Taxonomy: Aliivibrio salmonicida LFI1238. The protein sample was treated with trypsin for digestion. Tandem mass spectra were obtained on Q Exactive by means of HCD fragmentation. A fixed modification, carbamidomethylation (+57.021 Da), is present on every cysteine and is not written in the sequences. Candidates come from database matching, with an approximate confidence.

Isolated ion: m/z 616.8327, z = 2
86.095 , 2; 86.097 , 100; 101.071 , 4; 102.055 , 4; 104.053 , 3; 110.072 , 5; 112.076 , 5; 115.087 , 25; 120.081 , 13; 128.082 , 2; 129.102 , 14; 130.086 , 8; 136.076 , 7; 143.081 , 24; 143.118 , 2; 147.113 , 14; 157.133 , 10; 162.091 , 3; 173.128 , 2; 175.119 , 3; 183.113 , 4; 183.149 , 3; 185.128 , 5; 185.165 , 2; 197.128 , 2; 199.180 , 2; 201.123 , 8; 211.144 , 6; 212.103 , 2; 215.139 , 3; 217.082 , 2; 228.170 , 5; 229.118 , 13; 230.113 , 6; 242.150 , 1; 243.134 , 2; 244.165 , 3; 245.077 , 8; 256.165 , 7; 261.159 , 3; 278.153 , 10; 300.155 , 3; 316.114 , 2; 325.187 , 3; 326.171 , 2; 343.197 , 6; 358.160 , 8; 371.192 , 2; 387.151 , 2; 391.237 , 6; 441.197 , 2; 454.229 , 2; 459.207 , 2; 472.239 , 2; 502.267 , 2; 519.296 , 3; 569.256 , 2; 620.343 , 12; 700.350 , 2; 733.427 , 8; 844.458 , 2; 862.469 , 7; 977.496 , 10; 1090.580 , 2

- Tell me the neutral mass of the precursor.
  1231.651 Da, calculated as (m/z − 1.00728) × 2.

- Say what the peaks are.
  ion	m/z
y1 +K	147.113
y2 +M	278.153
y3 +I	391.237
y4 +Q	519.296
y5 +T	620.343
y6 +L	733.427
y7 +E	862.469
y8 +D	977.496
y9 +L	1090.580
b2 +AA	143.081
b3 +L	256.165
b4 +D	371.192
y1-H2O	129.102
y1-NH3	130.086
y4-NH3	502.267
y7-H2O	844.458
a2	115.087
a3	228.170
a4	343.197
AL-CO internal	157.133
AL internal	185.128
LT-H2O internal	197.128
LD-CO internal	201.123
TQ-H2O internal	212.103
LT internal	215.139
DE-CO internal	217.082
LD internal	229.118
TQ internal	230.113
QI internal	242.150
EL internal	243.134
DE internal	245.077
ALD internal	300.155
LDE internal	358.160
DELT internal	459.207
ELTQ internal	472.239
immonium L/I	86.097
immonium Q	101.071
immonium E	102.055
immonium M	104.053

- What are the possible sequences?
  AALDELTQIMK
Conf.: confident, 99%

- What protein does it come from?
  N-succinylarginine dihydrolase (astB, B6EQ59), residues 425 to 435.

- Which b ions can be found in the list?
  b2, b3 and b4.